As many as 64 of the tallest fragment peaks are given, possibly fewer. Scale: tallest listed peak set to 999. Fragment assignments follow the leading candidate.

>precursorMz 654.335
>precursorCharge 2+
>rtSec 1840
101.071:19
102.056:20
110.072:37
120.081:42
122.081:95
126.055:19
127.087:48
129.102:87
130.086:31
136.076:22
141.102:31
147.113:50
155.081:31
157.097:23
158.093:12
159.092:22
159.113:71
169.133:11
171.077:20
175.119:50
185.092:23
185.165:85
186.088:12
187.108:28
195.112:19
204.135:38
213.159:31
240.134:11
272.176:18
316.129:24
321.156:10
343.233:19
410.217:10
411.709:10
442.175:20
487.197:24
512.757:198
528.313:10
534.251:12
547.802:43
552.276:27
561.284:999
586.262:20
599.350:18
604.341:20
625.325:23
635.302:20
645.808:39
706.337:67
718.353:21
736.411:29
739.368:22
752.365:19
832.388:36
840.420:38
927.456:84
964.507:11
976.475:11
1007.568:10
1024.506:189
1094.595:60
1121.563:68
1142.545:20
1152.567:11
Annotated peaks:
- y10(2+), 561.284
- y9(2+), 512.757
- y9, 1024.506
- y8, 927.456
- a2, 159.113
- y10, 1121.563
- y1, 175.119
- y7, 840.420
- b2, 187.108
- y10-H2O(2+), 552.276
- internal PS, 185.092
- internal PS-CO, 157.097
- y5, 625.325
- y6, 739.368
- imm Y, 136.076
- internal PP, 195.112
- b8-H2O, 752.365
- y1-NH3, 158.093
- y2-NH3, 321.156
- y7-H2O(2+), 411.709
Sequence: SVPPSTNSTVYR (confidence 99%)
PTMs: none
Chemical formula: C56H90N16O20
Calculated monoisotopic mass: 1306.6517 Da
Explained intensity: 60%
Cleavages seen: 7 of 11
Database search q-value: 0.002
Source protein: Delta-1-pyrroline-5-carboxylate dehydrogenase, mitochondrial (ALDH4A1, P30038)
Organism: Homo sapiens
Precursor neutral mass: 1306.655 Da
Cleavage: one end was not made by the enzyme
Stretches of unproven order: S1-V2, S8-Y11

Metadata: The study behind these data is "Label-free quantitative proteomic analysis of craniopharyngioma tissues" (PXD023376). Taxonomy: Homo sapiens. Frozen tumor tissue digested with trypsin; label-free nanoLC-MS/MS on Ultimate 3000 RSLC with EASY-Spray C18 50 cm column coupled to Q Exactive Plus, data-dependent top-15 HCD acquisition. Recorded for this sample: material: tumor tissue; clinical group: papillary craniopharyngioma. Proteins were proteolysed with trypsin. Acquisition: HCD on Q Exactive Plus.